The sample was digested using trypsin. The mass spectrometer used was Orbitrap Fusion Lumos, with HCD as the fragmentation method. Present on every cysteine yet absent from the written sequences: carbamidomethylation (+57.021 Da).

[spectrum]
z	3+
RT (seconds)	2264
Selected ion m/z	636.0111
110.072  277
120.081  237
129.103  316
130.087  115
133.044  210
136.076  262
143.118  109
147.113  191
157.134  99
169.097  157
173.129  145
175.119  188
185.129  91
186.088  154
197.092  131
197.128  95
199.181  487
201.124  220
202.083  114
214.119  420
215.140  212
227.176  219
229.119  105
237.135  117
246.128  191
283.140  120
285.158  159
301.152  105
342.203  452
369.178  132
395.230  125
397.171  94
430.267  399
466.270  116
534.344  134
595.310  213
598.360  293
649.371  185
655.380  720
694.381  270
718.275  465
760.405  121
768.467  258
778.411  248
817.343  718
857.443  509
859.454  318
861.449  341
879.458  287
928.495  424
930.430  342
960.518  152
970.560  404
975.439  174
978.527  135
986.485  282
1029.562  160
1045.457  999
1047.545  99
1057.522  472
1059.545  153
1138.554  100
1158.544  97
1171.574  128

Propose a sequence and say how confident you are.
HVLLADETVCIGPAPSVK, 0.99

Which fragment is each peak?
110.072 → imm H
129.103 → y1-18
130.087 → y1-17
133.044 → imm C(cam)
147.113 → y1
237.135 → b2
430.267 → y4
534.344 → b5
598.360 → y6
649.371 → b6
655.380 → y7
760.405 → b7-18
768.467 → y8
778.411 → b7
861.449 → b8-18
879.458 → b8
928.495 → y9
960.518 → b9-18
978.527 → b9
1138.554 → b10
Likely also present: VNAEYVEAFTK (2+, m/z 635.82): b2 214.119, b3 285.158, y3 395.230, y4 466.270, y5 595.310, y6 694.381, y7 857.443, y8 986.485, y9 1057.522